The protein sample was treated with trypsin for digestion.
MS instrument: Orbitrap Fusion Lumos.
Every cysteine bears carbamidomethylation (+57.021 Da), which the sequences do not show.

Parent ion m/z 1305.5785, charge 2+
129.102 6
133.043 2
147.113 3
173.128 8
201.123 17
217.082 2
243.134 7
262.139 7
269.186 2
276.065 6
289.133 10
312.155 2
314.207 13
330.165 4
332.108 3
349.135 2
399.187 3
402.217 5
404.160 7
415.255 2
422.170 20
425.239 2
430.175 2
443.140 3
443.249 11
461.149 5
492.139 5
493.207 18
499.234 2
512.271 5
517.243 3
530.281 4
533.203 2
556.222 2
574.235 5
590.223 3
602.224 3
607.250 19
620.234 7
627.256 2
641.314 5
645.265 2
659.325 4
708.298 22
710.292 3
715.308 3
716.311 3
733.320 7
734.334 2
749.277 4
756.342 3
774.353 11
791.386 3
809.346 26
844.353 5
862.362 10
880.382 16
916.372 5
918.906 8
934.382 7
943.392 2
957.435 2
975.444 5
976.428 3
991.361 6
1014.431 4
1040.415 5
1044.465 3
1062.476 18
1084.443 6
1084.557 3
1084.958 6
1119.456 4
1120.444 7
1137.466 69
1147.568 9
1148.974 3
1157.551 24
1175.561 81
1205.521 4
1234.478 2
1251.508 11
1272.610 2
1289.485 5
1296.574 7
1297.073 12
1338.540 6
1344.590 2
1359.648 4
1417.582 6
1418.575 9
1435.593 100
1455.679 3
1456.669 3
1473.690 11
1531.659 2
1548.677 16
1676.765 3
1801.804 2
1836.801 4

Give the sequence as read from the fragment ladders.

The precursor appears at m/z 1305.5785 with charge 2+; its neutral mass is 2609.142 Da.

y series, read from the C-terminus, starting from water plus a proton (19.018):
y1 147.113: +128.095 = K
y2 262.139: +115.026 = D
y3 422.170: +160.031 = C(+57.02)
y4 493.207: +71.037 = A
y5 607.250: +114.043 = N
y6 708.298: +101.048 = T
y7 809.346: +101.048 = T
y8 880.382: +71.036 = A
y9 1040.415: +160.033 = C(+57.02)
y10 1137.466: +97.051 = P
y11 1251.508: +114.042 = N
y12 1338.540: +87.032 = S
y13 1435.593: +97.053 = P
y14 1548.677: +113.084 = L/I
y15 1676.765: +128.088 = K
y16 1836.801: +160.036 = C(+57.02)
MH+ minus the last y ion: 773.35 = a gap (residues unknown)

The b-ion series, read from the N-terminus, with a start of 1.007 (one proton):
b2 201.123: +200.116 = a mass that would fit L/I + S, or T + V
b3 314.207: +113.084 = L/I
b4 443.249: +129.042 = E
b5 530.281: +87.032 = S
b6 659.325: +129.044 = E
b7 774.353: +115.028 = D
b8 934.382: +160.029 = C(+57.02)
b9 1062.476: +128.094 = K
b10 1175.561: +113.085 = L/I
b11 1272.610: +97.049 = P
b12 1359.648: +87.038 = S
b13 1473.690: +114.042 = N
b ion 1801.804: +328.114 = a gap (residues unknown)

Partial sequence: (200.116 Da)LESEDCKLPSNPCATTNACDK. L = Leu or Ile.

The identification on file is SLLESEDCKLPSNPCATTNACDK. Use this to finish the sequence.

SL accounts for the 200.116 gap (calc. 200.116).
Peptide mass: 2609.141 Da (calculated).

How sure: very strong, 99%
Fragment assignments: 129.102 y1-H2O | 133.043 immonium C(cam) | 147.113 y1 | 173.128 a2 | 201.123 b2 | 217.082 int. ES | 243.134 int. LE | 262.139 y2 | 276.065 int. DC | 289.133 int. CK | 312.155 int. LES-H2O | 314.207 b3 | 330.165 int. LES | 332.108 int. SED | 402.217 int. CKL | 404.160 y3-H2O | 415.255 a4 | 422.170 y3 | 425.239 b4-H2O | 430.175 int. PCAT | 443.249 b4 | 461.149 int. ESED | 492.139 int. SEDC | 493.207 y4 | 512.271 b5-H2O | 517.243 int. DCKL | 530.281 b5 | 533.203 int. EDCK | 556.222 int. PSNPC | 590.223 y5-NH3 | 607.250 y5 | 627.256 int. PSNPCA | 641.314 b6-H2O | 645.265 int. PCATTN | 659.325 b6 | 708.298 y6 | 756.342 b7-H2O | 774.353 b7 | 809.346 y7 | 880.382 y8 | 916.372 b8-H2O | 918.906 y16^2+ | 934.382 b8 | 1040.415 y9 | 1044.465 b9-H2O | 1062.476 b9 | 1119.456 y10-H2O | 1120.444 y10-NH3 | 1137.466 y10 | 1147.568 a10 | 1148.974 y20^2+ | 1157.551 b10-H2O | 1175.561 b10 | 1205.521 y21^2+ | 1234.478 y11-NH3 | 1251.508 y11 | 1272.610 b11 | 1296.574 prec-H2O^2+ | 1297.073 prec-NH3^2+ | 1338.540 y12 | 1359.648 b12 | 1417.582 y13-H2O | 1418.575 y13-NH3 | 1435.593 y13 | 1455.679 b13-H2O | 1456.669 b13-NH3 | 1473.690 b13 | 1531.659 y14-NH3 | 1548.677 y14 | 1676.765 y15 | 1801.804 b16 | 1836.801 y16